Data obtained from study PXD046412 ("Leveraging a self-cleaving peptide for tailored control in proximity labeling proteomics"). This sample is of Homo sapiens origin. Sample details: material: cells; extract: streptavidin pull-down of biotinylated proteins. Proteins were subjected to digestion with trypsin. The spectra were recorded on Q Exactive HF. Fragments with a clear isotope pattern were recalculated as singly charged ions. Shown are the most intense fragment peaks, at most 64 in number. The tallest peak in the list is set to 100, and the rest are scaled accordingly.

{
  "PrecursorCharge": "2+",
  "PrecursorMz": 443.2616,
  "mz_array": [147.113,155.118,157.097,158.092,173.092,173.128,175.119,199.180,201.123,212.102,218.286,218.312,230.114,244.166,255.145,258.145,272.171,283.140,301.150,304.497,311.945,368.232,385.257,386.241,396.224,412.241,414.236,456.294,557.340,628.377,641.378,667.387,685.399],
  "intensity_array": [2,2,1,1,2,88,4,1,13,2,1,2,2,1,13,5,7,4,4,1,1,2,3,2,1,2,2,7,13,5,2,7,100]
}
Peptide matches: {"TVGATALPR": "confident"}
Chemical formula: C38H68N12O12
Error: +0.8 ppm
Matched intensity: 92%
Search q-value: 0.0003
Protein match: T-complex protein 1 subunit theta (CCT8, P50990)
Species: Homo sapiens
Measured neutral mass: 884.509 Da
Peaks accounted for: y(1) (175.12), y(2) (272.17), y(3) (385.26), y(4) (456.29), y(5) (557.34), y(6) (628.38), y(7) (685.40), b(2) (201.12), b(3) (258.15), y(1)-NH3 (158.09), y(2)-NH3 (255.15), y(3)-NH3 (368.23), y(7)-H2O (667.39), a(2) (173.13), int VG (157.10), int AT (173.09), int GAT-H2O (212.10), int GAT (230.11), int GATA (301.15)